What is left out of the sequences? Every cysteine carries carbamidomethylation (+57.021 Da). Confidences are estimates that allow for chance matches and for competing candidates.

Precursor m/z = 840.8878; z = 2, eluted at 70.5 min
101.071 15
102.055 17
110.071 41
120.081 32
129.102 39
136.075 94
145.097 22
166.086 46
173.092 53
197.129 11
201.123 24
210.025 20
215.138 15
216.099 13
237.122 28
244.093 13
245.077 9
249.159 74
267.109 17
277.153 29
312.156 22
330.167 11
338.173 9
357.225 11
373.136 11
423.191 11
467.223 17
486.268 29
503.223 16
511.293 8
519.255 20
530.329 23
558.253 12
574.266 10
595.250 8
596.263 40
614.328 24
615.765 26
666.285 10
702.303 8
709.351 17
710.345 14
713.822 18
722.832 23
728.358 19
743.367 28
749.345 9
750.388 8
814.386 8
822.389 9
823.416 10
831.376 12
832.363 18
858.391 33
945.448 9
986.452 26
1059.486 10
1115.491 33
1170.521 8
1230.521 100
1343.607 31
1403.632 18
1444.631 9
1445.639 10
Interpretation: RSLEQEDQEDITAF
Estimated probability: 99%
Chemical formula: C70H109N19O29; Precursor error: -1.7 ppm; Explained intensity: 43%; Backbone bonds with an ion: 11 of 13; Residues the ladder does not order: R1-L3
Annotation:
- imm(Q), 101.071
- imm(E), 102.055
- imm(F), 120.081
- y1, 166.086
- y2, 237.122
- SLE-H2O internal, 312.156
- SLE internal, 330.167
- y3, 338.173
- b3, 357.225
- QED internal, 373.136
- b4, 486.268
- b9^2+, 558.253
- b5, 614.328
- b10^2+, 615.765
- b12-H2O^2+, 713.822
- b12^2+, 722.832
- b6, 743.367
- b13-H2O^2+, 749.345
- prec-NH3^2+, 832.363
- b7, 858.391
- b8, 986.452
- b9, 1115.491
- b10, 1230.521
- b11, 1343.607

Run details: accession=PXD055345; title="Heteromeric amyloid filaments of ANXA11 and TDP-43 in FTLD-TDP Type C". The material is from Homo sapiens. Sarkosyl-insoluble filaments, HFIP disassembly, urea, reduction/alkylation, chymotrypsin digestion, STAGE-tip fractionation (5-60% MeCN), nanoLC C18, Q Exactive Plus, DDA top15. The sample: material: prefrontal cortex, sarkosyl-insoluble filament extract; clinical group: FTLD-TDP type C; extract: sarkosyl-insoluble, chymotrypsin digest; fraction: 1. Protease: chymotrypsin. Acquired on Q Exactive Plus with HCD.